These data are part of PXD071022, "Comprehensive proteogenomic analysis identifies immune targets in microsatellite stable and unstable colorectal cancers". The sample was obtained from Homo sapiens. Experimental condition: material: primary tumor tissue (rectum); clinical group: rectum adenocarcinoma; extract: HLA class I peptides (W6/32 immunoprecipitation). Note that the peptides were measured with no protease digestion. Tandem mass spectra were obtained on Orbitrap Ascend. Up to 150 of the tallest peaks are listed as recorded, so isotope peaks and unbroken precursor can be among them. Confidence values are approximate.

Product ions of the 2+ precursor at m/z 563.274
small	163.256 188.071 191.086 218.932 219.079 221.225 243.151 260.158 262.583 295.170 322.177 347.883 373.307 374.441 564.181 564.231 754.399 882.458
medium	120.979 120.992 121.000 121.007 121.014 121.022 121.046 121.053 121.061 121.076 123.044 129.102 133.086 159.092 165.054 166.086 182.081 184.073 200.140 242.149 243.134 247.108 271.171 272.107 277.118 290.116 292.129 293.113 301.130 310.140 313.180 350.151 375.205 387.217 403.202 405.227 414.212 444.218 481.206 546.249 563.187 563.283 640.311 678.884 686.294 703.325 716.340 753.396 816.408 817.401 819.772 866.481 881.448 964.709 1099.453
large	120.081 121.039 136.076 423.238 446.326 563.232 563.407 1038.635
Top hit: MSALWNLQY (99%)
PTMs: none
Molecular formula: C52H76N12O14S
Intensity explained: 21%
Backbone bonds with an ion: 6 of 8
Taxon: Homo sapiens
Observed mass: 1124.533 Da
Order not fixed by the main ion series: M1-S2, W5-N6
Interpreted peaks: imm(Y) at 136.076; y(1) at 182.081; y(2)-H2O at 292.129; b(3)-H2O at 272.107; imm(W) at 159.092; b(6) at 703.325; y(2)-NH3 at 293.113; b(7) at 816.408; b(3) at 290.116; LWN internal at 414.212; y(2) at 310.140; a(4) at 375.205; b(6)-NH3 at 686.294; b(4) at 403.202; a(2) at 191.086; b(2) at 219.079